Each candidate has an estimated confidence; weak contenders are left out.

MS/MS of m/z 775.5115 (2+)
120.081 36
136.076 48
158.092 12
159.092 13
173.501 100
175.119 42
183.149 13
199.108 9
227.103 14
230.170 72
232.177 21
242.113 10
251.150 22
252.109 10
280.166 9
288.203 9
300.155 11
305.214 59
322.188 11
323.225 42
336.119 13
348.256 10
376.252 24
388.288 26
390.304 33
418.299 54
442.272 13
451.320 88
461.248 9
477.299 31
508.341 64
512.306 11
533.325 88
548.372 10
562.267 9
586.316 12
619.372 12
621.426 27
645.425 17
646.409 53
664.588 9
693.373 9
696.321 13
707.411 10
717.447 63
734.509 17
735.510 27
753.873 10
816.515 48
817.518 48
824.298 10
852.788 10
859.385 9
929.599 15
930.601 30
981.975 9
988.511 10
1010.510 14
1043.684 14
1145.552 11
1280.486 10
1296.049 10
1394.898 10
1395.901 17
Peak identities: [(451.320, "y1 +K[+304.2071]"), (508.341, "y2 +G"), (621.426, "y3 +L"), (734.509, "y4 +L"), (418.299, "b1 +[+304.2071]-I"), (533.325, "b2 +D"), (646.409, "b3 +L"), (717.447, "b4 +A"), (816.515, "b5 +V"), (929.599, "b6 +L"), (390.304, "a1"), (300.155, "internal DLA"), (305.214, "cleaved tag"), (817.518, "b5 iso1")]
Best candidate: [+304.2071]-IDLAVLLGK[+304.2071] [confident, 99%]
PTMs: a TMTpro tag on the N-terminus and a TMTpro tag on K9
Chemical formula: C60[13C]14H130N12[15N]4O18
Matched intensity: 42%
Bond coverage: 8 of 8
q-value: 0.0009
Species: Rattus norvegicus
Measured neutral mass: 1549.008 Da
Residues whose order the peaks leave open: none

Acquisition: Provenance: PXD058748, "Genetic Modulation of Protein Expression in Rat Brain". Sample species: Rattus norvegicus. The sample: material: whole brain. Cleaved with trypsin. Mass spectrometer Orbitrap Fusion, fragmentation HCD.